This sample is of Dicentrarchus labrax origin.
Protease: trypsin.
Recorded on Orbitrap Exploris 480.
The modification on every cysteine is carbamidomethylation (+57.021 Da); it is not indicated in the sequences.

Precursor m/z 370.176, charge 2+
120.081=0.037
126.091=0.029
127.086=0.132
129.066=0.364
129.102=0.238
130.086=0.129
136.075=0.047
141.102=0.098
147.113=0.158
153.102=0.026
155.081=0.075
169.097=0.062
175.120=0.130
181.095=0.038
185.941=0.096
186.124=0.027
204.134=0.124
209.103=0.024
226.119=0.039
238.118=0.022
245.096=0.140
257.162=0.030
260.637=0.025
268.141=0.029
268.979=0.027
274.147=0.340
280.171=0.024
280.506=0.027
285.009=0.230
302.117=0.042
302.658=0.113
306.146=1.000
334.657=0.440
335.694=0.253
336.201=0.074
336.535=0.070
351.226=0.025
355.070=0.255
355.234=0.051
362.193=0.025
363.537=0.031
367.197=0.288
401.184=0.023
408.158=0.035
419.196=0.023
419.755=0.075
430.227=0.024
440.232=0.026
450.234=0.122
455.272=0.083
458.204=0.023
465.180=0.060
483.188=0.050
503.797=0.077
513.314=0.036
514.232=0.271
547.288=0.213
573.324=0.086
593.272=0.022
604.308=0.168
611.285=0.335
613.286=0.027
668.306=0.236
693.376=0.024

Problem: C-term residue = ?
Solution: That is lysine (K).

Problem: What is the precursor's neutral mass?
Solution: 738.337 Da, which is the difference m/z − 1.00728 multiplied by 2.

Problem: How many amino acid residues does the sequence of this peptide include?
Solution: 7 residues long.

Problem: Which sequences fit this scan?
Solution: AGPM[Oxidation]YGK - 99%

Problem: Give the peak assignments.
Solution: 306.15 (y5++), 334.66 (y6++), 129.07 (b2), 274.15 (y5-CH4SO++), 611.29 (y5), 367.20 (y3), 514.23 (y4), 129.10 (y1-H2O), 668.31 (y6), 547.29 (y5-CH4SO), 604.31 (y6-CH4SO), 147.11 (y1), 245.10 (internal PM[Oxidation]), 127.09 (internal GP-CO), 130.09 (y1-NH3), 204.13 (y2), 450.23 (y4-CH4SO), 302.66 (y6-CH4SO++), 155.08 (internal GP), 465.18 (internal GPM[Oxidation]Y), 136.08 (imm. Y), 302.12 (internal GPM[Oxidation]), 226.12 (b3), 408.16 (internal PM[Oxidation]Y), 186.12 (y2-H2O)

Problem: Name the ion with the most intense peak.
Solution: What appears at m/z 306.146 is y5++, namely the last 5 residues (PMYGK), charge 2+.

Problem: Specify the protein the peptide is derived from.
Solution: Vitellogenin domain-containing protein (apobb.1, A0A8C4GX89), residues 1443 to 1449 (not unique: other genes encoding it, 1).